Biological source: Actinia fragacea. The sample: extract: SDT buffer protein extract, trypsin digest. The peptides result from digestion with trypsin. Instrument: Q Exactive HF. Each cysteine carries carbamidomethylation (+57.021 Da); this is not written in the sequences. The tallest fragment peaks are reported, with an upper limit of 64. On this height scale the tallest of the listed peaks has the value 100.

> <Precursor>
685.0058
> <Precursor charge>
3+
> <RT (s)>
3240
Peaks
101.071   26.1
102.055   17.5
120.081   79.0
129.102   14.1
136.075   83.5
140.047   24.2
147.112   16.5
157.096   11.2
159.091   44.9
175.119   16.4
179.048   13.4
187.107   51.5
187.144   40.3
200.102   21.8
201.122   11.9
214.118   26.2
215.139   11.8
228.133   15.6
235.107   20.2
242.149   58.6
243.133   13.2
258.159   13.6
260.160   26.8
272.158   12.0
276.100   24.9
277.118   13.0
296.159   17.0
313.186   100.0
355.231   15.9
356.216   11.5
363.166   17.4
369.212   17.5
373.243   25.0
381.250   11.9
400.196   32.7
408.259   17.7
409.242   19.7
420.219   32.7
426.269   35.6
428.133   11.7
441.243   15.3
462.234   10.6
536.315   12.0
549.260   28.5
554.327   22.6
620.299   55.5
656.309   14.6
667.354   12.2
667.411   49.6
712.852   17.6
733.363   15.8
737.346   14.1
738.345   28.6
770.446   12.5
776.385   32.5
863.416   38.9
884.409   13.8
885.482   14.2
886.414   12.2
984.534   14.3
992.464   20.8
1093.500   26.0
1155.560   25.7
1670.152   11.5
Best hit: VNWVAYQVTESGVAEGSTR (99%)
PTMs: none
Theoretical neutral mass: 2051.9912 Da
Mass error: +2.1 ppm
Intensity explained: 35%
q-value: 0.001
Residues the ladder does not order: V1-N2, V4-Y6, Q7-V8, G12-V13, G16-T18
Fragment annotation: 175.119 is y1; 420.219 is y4; 549.260 is y5; 620.299 is y6; 776.385 is y8; 863.416 is y9; 992.464 is y10; 1093.500 is y11; 214.118 is b2; 400.196 is b3; 733.363 is b6; 258.159 is y2-H2O; 228.133 is int GVA; 363.166 is int AYQ; 462.234 is int VAYQ; 101.071 is imm Q; 102.055 is imm E; 136.075 is imm Y; 159.091 is imm W